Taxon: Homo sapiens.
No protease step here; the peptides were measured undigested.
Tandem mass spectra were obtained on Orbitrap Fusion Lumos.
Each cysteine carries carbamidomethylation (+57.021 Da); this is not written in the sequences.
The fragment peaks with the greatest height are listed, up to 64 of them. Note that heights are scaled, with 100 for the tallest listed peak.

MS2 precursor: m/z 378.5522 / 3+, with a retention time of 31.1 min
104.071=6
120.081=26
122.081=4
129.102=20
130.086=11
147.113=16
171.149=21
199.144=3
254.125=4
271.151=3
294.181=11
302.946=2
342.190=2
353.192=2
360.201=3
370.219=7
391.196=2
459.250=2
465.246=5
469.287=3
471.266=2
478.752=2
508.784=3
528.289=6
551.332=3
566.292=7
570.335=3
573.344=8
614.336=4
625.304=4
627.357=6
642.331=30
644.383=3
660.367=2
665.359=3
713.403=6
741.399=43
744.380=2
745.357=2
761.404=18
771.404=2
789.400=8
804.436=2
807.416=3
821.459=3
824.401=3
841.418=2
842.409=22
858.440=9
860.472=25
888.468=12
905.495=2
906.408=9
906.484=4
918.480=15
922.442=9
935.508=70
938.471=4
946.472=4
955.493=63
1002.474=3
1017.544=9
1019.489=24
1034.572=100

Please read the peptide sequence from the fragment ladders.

Taking the precursor at m/z 378.5522 with its charge of 3+, we get a neutral mass of 1132.635 Da.

y-ion ladder, read starting at the C-terminus, from H2O plus a proton (19.018):
y1 147.113: +128.095 = K
y2 294.181: +147.068 = F
y4 465.246: +171.065 = a gap that may be G + N (this step gives no order)
y5 566.292: +101.046 = T
y6 665.359: +99.067 = V
y7 821.459: +156.100 = R
y8 935.508: +114.049 = N
y9 1034.572: +99.064 = V
From the final y ion to the whole peptide (MH+): 99.07 = V

For the b series, read from the N-terminus and start from a proton (1.007):
b2 199.144: +198.137 = perhaps V + V
b4 469.287: +270.143 = a gap that may be N + R (this step gives no order)

The steps fix VVNRVT{171.065}FK, where a mass stands for residues that they leave open.

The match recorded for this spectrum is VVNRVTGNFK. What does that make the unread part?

Gap 171.065 -> GN (171.064)
Its calculated mass is 1132.635 Da, and the precursor gives 1132.635.

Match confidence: confident
Assignments:
1034.57,y9
935.51,y8
120.08,immonium F
171.15,a2
129.10,y1-H2O
147.11,y1
918.48,y8-NH3
130.09,y1-NH3
294.18,y2
1017.54,y9-NH3
566.29,y5
370.22,internal-VNR
465.25,y4
469.29,b4
199.14,b2
665.36,y6
508.78,y9-H2O++
551.33,b5-NH3
821.46,y7
271.15,internal-NR
471.27,internal-NRVT
459.25,y8-H2O++
804.44,y7-NH3
391.20,y3-NH3